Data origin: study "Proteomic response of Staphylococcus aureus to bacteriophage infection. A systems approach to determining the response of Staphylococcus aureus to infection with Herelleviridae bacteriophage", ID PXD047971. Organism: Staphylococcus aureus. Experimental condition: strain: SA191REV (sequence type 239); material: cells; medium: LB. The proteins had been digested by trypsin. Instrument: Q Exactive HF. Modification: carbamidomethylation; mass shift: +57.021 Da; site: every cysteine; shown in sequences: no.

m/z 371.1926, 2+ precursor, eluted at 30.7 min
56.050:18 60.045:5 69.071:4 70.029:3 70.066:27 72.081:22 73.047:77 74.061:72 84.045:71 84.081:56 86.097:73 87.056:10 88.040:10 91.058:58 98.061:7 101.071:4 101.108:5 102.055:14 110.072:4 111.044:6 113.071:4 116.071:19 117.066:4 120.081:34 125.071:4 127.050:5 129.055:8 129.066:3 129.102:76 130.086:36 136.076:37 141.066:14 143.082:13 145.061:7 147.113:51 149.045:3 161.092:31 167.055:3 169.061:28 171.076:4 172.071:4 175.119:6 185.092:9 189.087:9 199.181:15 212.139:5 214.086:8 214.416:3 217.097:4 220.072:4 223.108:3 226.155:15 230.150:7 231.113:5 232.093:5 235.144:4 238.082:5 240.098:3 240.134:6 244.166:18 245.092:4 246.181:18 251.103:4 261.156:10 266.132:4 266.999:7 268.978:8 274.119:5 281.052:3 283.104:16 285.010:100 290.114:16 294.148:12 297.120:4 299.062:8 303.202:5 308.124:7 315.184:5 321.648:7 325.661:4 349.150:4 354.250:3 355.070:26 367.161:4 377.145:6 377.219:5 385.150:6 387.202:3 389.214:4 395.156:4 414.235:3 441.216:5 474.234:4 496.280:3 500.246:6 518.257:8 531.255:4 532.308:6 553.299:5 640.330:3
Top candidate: TSGSYVK, leaning, 65%
Neutral mass: 740.371 Da
Ions assigned: y1-H2O 129.10, a1 74.06, imm(K-NH3) 84.08, y1 147.11, imm(Y) 136.08, y1-NH3 130.09, a2 161.09, imm(V) 72.08, y2 246.18, int. GSY-H2O 290.11, b2 189.09, int. GSY 308.12, imm(S) 60.05, imm(K) 101.11, int. SGS 232.09, y5 553.30, int. SGSY 395.16, b2-H2O 171.08, y6 640.33, y4 496.28